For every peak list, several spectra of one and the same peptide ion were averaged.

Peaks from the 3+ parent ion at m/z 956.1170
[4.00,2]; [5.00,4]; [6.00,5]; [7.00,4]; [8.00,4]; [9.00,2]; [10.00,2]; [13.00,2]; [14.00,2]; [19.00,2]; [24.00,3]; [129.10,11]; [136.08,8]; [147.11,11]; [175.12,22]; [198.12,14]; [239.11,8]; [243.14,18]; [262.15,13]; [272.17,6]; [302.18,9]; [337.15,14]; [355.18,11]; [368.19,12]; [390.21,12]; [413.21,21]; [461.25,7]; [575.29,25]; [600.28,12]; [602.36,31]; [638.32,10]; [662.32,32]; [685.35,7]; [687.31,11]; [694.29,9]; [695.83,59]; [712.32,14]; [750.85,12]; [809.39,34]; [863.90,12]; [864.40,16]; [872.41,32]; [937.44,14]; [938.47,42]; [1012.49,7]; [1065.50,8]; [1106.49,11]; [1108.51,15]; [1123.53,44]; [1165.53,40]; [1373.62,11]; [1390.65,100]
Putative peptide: IGGGQPQGGWGQPQQPQGGNQFSGGAQSR (very high, 99%)
Elemental formula: C120H180N42O41
Calculated mass: 2865.3291 Da
Matched intensity: 66%
Bond coverage: 14 of 28
Taxon: Escherichia coli
Order not fixed by the main ion series: I1-Q5, P6-Q7, G8-Q12, P13-Q15, P16-Q17, G19-N20
Peak assignments: 1390.65 is y14 | 695.83 is y14++ | 1123.53 is b12 | 1165.53 is y12 | 809.39 is y8 | 662.32 is y7 | 872.41 is y17++ | 575.29 is y6 | 175.12 is y1 | 413.21 is b5 | 864.40 is y17-NH3++ isotope | 1108.51 is y11 | 937.44 is y9 | 262.15 is y2 | 750.85 is y15-H2O++ | 390.21 is y3 | 863.90 is y17-NH3++ | 1106.49 is b12-NH3 | 1373.62 is y14-NH3 | 687.31 is y14-NH3++ | 638.32 is b7 | 461.25 is y4

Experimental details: Sampled organism(s): Escherichia coli. Fragmentation technique: HCD.